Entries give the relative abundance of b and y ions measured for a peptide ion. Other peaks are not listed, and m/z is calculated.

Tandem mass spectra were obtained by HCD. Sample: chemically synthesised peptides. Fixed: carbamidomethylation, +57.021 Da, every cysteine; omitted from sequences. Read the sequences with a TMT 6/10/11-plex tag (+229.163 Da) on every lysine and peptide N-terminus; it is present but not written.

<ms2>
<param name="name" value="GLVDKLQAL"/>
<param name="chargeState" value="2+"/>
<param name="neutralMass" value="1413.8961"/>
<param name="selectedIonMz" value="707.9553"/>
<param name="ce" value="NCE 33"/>
<peak_mz>132.1019 287.1917 331.1976 400.2757 486.3181 499.3441 542.8602 606.8895 614.3711 642.4080 801.5396 916.5665 1015.6349 1084.7130 1128.7190</peak_mz>
<h>1 9 2 14 18 11 30 100 50 75 33 10 7 3 5</h>
<ann>"y1" "b1" "y3" "b2" "b5^2" "b3" "b6^2" "b7^2" "b4" "b8^2" "y5" "y6" "y7" "b6" "y8"</ann>
</ms2>

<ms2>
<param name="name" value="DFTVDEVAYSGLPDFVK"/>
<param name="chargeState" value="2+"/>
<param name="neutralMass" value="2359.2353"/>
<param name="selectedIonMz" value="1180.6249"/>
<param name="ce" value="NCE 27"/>
<peak_mz>345.1971 376.2757 475.3441 622.4125 692.3817 807.4086 834.4922 936.4512 1004.5978 1035.5197 1091.6299 1106.5568 1269.6200 1325.7302 1526.7576</peak_mz>
<h>17 67 17 67 17 67 100 33 17 50 33 33 17 17 17</h>
<ann>"b1" "y1" "y2" "y3" "b4" "b5" "y5" "b6" "y7" "b7" "y8" "b8" "b9" "y10" "b12"</ann>
</ms2>

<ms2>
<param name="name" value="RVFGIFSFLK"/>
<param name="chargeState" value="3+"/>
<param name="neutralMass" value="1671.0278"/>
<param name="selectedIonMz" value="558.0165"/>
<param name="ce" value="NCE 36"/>
<peak_mz>193.6393 345.2184 376.2757 386.2713 401.7605 475.2947 489.3598 518.8107 592.3449 636.4282 648.8870 723.4603 802.5137 870.5287 949.5821 1036.6141 1183.6825 1296.7666</peak_mz>
<h>5 24 100 4 27 35 92 46 24 47 11 66 28 21 11 16 8 4</h>
<ann>"b1^2" "b4^2" "y1" "b1" "b5^2" "b6^2" "y2" "b7^2" "b8^2" "y3" "b9^2" "y4" "b5" "y5" "b6" "b7" "b8" "b9"</ann>
</ms2>

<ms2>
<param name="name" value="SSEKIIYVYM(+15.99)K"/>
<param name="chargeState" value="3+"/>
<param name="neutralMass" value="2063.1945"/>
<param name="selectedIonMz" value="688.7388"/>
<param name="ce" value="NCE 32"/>
<peak_mz>317.2022 343.6909 376.2757 393.2251 404.2343 445.7710 502.3130 523.3112 533.2769 558.8551 640.3867 686.3745 689.9210 766.4697 771.4526 785.4429 844.9703 874.5071 948.5062 1003.6188 1061.5903 1116.7029 1174.6743 1279.7662 1378.8346</peak_mz>
<h>6 6 19 3 3 20 58 9 8 100 90 25 77 5 30 13 6 6 22 3 8 5 3 5 4</h>
<ann>"b1" "y3^2" "y1" "y4^2" "b2" "b4^2" "b5^2" "y2" "b3" "b6^2" "b7^2" "y3" "b8^2" "y8^2" "b9^2" "y4" "b10^2" "y10^2" "y5" "b5" "y6" "b6" "y7" "b7" "b8"</ann>
</ms2>